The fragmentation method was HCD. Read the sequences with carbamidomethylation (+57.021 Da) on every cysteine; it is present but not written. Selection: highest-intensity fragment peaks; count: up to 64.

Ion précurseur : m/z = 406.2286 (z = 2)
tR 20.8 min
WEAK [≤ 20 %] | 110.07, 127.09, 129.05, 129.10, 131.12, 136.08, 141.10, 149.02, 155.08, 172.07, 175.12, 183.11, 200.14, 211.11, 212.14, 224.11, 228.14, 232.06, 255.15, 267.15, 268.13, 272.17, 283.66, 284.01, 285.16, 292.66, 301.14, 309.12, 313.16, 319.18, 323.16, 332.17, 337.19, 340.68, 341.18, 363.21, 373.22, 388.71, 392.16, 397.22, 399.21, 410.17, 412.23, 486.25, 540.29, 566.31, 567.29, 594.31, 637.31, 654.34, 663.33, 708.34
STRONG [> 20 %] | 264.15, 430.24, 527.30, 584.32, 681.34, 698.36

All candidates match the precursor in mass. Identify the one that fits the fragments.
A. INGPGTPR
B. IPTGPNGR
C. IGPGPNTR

Answer: A, INGPGTPR. b and y ions with a match: 11 for A, 2 for B and 2 for C.

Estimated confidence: 0.99
Annotation:
127.09 → internal GP-CO
155.08 → internal GP
172.07 → internal NG
175.12 → y1
200.14 → a2
211.11 → b2-NH3
228.14 → b2
255.15 → y2-NH3
264.15 → y5^2
267.15 → b3-H2O
268.13 → b3-NH3
272.17 → y2
283.66 → y6-H2O^2
285.16 → b3
292.66 → y6^2
313.16 → internal GPGT
340.68 → y7-H2O^2
341.18 → y7-NH3^2
373.22 → y3
397.22 → precursor-H2O^2
412.23 → y4-H2O
430.24 → y4
527.30 → y5
566.31 → y6-H2O
567.29 → y6-NH3
584.32 → y6
681.34 → y7-NH3
698.36 → y7